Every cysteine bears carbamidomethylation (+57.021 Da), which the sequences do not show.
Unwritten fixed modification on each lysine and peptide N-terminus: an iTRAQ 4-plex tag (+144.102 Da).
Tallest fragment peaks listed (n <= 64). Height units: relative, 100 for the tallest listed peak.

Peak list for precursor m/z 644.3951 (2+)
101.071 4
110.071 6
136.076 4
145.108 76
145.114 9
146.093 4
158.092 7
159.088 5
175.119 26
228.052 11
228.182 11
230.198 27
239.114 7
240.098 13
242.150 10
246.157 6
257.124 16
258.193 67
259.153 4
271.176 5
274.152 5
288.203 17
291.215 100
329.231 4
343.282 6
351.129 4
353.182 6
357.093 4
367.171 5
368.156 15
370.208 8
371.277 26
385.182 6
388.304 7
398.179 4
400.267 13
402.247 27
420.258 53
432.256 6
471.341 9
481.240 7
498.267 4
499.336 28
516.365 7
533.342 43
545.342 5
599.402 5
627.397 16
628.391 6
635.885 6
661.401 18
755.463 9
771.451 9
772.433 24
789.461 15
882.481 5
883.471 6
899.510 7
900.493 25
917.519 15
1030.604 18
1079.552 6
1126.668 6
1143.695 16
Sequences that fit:
1. LIQQQLEK [firm]
PTMs: only the fixed ones | Elemental formula: C52[13C]6H102N14[15N]2O16 | Calculated mass: 1286.7802 Da | Precursor error: -3.5 ppm | Intensity explained: 71% | Cleavages seen: 7 of 7 | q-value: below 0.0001 | Neutral mass: 1286.776 Da
Peaks accounted for: 101.071 -> imm Q; 145.108 -> tag ion; 230.198 -> a1; 242.150 -> int(IQ); 257.124 -> int(QQ); 258.193 -> b1; 291.215 -> y1; 343.282 -> a2; 370.208 -> int(IQQ); 371.277 -> b2; 385.182 -> int(QQQ); 402.247 -> y2-H2O; 420.258 -> y2; 471.341 -> a3; 498.267 -> int(IQQQ); 499.336 -> b3; 533.342 -> y3; 599.402 -> a4; 627.397 -> b4; 635.885 -> precursor-NH3 2+; 661.401 -> y4; 771.451 -> y5-H2O; 772.433 -> y5-NH3; 789.461 -> y5; 899.510 -> y6-H2O; 900.493 -> y6-NH3; 917.519 -> y6; 1030.604 -> y7

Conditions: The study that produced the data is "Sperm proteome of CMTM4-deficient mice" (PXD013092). The material is from Mus musculus. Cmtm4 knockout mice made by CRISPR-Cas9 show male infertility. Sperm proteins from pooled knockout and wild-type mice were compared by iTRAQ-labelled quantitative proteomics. Recorded for this sample: material: sperm; itraq mix: Cmtm4 knockout and wild type. The digestion used trypsin. The experiment used Q Exactive as its mass spectrometer.